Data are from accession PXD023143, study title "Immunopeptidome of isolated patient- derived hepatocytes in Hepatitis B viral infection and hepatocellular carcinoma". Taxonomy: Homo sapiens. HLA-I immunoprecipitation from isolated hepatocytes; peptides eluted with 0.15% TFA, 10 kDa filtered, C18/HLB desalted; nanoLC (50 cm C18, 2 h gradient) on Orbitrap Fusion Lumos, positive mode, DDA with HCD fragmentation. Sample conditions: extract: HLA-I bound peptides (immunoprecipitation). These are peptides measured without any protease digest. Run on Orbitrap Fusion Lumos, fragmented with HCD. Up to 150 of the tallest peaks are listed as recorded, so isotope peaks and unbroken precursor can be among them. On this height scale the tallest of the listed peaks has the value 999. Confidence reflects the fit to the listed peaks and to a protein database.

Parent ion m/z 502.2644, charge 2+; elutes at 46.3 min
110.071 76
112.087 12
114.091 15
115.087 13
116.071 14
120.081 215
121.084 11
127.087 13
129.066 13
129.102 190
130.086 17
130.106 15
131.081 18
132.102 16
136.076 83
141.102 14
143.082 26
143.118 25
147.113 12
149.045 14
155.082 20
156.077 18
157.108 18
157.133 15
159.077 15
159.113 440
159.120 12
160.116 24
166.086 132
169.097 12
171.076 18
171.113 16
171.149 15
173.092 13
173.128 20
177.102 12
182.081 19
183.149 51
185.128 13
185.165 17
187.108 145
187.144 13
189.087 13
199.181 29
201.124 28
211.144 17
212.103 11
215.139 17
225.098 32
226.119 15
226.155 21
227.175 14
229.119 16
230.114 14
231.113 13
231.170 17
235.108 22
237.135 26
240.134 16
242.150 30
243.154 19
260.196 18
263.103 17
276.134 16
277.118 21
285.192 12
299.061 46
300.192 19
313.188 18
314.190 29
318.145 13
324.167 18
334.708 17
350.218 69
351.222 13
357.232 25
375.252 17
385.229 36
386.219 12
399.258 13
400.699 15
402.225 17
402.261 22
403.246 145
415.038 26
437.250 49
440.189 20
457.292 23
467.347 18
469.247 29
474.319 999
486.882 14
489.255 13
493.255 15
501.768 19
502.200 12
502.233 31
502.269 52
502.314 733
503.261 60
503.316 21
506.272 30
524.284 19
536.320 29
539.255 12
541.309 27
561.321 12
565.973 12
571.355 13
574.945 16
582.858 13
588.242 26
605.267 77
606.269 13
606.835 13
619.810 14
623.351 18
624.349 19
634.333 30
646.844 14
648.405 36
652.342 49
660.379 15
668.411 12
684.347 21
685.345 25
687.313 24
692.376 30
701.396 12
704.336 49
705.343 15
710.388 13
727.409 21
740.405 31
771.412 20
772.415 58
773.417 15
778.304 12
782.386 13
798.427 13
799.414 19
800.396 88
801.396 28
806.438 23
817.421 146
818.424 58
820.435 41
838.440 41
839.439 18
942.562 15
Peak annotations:
166.086 y1 +F
605.267 y5
704.336 y6 +V
817.421 y7 +I
187.108 b2 +SV
300.192 b3 +I
399.258 b4 +V
536.320 b5 +H
623.351 b6 +S
710.388 b7 +S
838.440 b8 +Q
276.134 y2-H2O
277.118 y2-NH3
588.242 y5-NH3
687.313 y6-NH3
799.414 y7-H2O
800.396 y7-NH3
400.699 y7-NH3(2+)
169.097 b2-H2O
692.376 b7-H2O
820.435 b8-H2O
159.113 a2
493.255 p-H2O(2+)
324.167 int. VHS
350.218 int. IVH
437.250 int. IVHS
440.189 int. HSSQ
110.071 Imm-H
120.081 Imm-F
121.084 Imm-F 13C
160.116 a2 13C
351.222 int. IVH 13C
606.269 y5 13C
705.343 y6 13C
801.396 y7-NH3 13C
818.424 y7 13C
839.439 b8 13C
Call: SVIVHSSQF
How sure: confident
Mods: none
Molecular formula: C45H70N12O14
Error: +0.8 ppm
Matched intensity: 32%
Bond coverage: 7 of 8
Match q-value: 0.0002
Taxon: Homo sapiens
Order not fixed by the main ion series: S1-V2